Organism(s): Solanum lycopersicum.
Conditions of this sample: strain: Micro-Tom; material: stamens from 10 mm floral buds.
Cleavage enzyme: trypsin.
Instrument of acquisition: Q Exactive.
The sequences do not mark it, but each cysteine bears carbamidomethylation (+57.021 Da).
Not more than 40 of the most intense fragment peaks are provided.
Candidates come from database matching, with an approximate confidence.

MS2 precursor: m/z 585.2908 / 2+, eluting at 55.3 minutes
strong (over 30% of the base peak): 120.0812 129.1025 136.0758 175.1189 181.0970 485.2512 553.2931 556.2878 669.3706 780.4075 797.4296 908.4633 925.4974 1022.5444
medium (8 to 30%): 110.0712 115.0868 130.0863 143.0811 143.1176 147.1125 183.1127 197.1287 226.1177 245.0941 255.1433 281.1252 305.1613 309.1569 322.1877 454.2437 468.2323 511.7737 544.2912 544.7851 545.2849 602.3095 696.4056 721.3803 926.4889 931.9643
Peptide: M[+15.9949]PQQLAYFR
Chance of being right: 99%
Modified residues: oxidation on M1; Molecular formula: C53H80N14O14S; Share of listed intensity explained: 73%; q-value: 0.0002; From protein: Cutin-deficient 1 protein (CD1, G1DEX3); Protein's organism: Solanum lycopersicum; Precursor neutral mass: 1168.567 Da; Order not fixed by the main ion series: none
Ions assigned:
immonium F: 120.08
immonium Y: 136.08
y1: 175.12
b2-CH4SO: 181.10
int. PQ: 226.12
b2: 245.09
y2-NH3: 305.16
b3-CH4SO: 309.16
y2: 322.19
y3: 485.25
y8++: 511.77
prec-CH4SO++: 553.29
y4: 556.29
y5: 669.37
y6-NH3: 780.41
y6: 797.43
y7-NH3: 908.46
y7: 925.50
y8: 1022.54